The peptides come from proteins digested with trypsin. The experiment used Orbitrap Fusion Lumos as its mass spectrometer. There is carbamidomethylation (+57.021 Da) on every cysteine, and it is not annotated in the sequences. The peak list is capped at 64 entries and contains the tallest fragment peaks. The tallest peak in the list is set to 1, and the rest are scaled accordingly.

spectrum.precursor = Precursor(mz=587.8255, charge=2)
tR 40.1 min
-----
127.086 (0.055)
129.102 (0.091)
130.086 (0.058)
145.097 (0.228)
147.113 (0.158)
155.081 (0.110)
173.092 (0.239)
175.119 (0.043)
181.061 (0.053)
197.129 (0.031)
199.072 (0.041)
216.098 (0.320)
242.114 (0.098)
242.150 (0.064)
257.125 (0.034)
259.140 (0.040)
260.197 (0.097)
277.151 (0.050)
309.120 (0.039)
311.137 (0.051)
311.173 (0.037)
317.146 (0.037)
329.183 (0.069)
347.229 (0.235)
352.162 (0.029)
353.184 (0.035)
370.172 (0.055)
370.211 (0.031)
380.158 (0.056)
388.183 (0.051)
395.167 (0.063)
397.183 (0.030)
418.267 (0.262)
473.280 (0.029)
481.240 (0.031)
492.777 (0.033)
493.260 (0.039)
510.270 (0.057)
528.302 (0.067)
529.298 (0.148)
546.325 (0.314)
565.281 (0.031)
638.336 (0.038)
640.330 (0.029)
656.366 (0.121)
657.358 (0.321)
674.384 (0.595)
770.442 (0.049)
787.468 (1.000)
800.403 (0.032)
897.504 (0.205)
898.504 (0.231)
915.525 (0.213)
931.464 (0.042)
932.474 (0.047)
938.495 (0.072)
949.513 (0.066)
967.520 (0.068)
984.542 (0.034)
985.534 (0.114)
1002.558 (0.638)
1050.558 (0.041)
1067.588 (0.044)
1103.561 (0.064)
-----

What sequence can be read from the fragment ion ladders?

The precursor sits at m/z 587.8255 with charge 2+, so the neutral mass is 1173.636 Da.

Starting from water plus a proton (19.018), the y series reads from the C-terminus:
y1 147.113: +128.095 = K
y2 260.197: +113.084 = L/I
y3 347.229: +87.032 = S
y4 418.267: +71.038 = A
y5 546.325: +128.058 = Q
y6 674.384: +128.059 = Q
y7 787.468: +113.084 = L/I
y8 915.525: +128.057 = Q
y9 1002.558: +87.033 = S
Gap between the last y ion and the whole peptide (MH+): 172.09 = possibly A + T

b series (read from the N-terminus; start 1.007, a proton):
b2 173.092: +172.085 = possibly A + T
b4 388.183: +215.091 = possibly N + T, or Q + S

Combined: {172.085}SQLQQASLK. These steps give only the mass of each gap. Read L as L or I.

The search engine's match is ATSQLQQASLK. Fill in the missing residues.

Gap 172.085 -> AT (172.085)
Whole peptide: calculated 1173.635 Da, measured 1173.636.

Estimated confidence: firm
Labelled peaks:
ion	m/z
y1-H2O	129.102
y1-NH3	130.086
a2	145.097
y1	147.113
b2-H2O	155.081
b2	173.092
int(SQ)	216.098
b3-H2O	242.114
int(QL)	242.150
int(QQ)	257.125
y2	260.197
int(TSQ)	317.146
y6-NH3²⁺	329.183
y3	347.229
b4-H2O	370.172
int(QLQ)	370.211
b4	388.183
y4	418.267
y9-H2O²⁺	492.777
y5-NH3	529.298
y5	546.325
y6-H2O	656.366
y6-NH3	657.358
y6	674.384
y7-NH3	770.442
y7	787.468
y8-NH3	898.504
y8	915.525
y9-H2O	984.542
y9-NH3	985.534
y9	1002.558